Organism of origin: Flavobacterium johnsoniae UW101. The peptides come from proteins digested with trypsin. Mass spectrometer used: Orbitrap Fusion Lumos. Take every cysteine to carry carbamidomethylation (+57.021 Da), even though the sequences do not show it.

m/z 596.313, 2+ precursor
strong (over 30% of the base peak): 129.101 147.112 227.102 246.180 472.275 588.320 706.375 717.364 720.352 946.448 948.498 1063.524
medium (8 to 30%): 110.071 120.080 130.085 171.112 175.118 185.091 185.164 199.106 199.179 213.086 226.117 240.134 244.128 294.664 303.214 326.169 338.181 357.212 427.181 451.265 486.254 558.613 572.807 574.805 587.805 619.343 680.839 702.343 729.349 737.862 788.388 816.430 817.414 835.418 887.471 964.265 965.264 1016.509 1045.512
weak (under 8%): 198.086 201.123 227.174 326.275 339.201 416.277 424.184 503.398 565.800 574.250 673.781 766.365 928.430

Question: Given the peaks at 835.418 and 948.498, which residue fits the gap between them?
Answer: It works out to 113.080, which fits leucine or isoleucine (L/I) (residue mass 113.084).

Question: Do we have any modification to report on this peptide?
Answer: No, there is none to report.

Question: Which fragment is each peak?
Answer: 147.112 is y1, 246.180 is y2, 472.275 is y4, 619.343 is y5, 706.375 is y6, 835.418 is y7, 948.498 is y8, 1063.524 is y9, 244.128 is b2, 357.212 is b3, 486.254 is b4, 720.352 is b6, 946.448 is b8, 1045.512 is b9, 129.101 is y1-H2O, 130.085 is y1-NH3, 226.117 is b2-H2O, 227.102 is b2-NH3, 339.201 is b3-H2O, 702.343 is b6-H2O, 928.430 is b8-H2O, 587.805 is parent-NH3++, 326.169 is PEV internal, 120.080 is imm F

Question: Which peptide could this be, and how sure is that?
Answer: KDLESFPEVK
Chance of being right: 99%
Probably co-isolated: DPTNSEKEAVEHIYR (3+, m/z 596.62): 175.118 is y1, 213.086 is b2, 338.181 is y2, 451.265 is y3, 588.320 is y4, 717.364 is y5, 816.430 is y6, 887.471 is y7, 1016.509 is y8